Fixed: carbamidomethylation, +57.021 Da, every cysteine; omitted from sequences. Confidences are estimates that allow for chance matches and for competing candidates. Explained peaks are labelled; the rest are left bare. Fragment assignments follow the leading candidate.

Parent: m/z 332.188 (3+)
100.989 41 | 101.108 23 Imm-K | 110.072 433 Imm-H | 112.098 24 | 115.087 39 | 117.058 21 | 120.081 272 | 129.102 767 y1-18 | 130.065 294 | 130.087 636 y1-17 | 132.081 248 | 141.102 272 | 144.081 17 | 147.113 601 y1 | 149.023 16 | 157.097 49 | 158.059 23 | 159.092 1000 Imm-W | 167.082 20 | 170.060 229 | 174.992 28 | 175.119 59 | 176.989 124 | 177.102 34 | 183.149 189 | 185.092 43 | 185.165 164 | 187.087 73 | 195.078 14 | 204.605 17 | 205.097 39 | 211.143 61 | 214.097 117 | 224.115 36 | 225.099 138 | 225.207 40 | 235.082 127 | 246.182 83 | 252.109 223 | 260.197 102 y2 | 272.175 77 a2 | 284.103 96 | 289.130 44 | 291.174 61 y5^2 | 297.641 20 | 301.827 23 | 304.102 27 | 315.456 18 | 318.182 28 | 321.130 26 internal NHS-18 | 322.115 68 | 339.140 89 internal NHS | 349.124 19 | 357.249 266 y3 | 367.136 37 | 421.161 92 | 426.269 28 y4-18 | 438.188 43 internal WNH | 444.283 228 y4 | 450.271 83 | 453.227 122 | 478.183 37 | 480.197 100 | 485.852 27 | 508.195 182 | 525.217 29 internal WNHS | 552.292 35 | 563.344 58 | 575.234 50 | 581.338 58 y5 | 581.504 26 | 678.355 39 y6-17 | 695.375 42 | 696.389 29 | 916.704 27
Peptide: LWNHSPLK
Match confidence: 98%
Competing matches: nothing close
Modifications: none; Monoisotopic mass: 993.5396 Da; Explained intensity: 50%; Bond coverage: 5 of 7; Protein match: Peptidase S9 prolyl oligopeptidase (TPE_0725, S6A342); Residues: 571-578; Stretches of unproven order: L1-N3

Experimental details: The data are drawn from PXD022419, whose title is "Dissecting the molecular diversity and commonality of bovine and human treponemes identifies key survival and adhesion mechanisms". Experimental condition: organism: Treponema pedis; material: cell pellet. Proteolytic enzyme: trypsin. Measured on Q Exactive.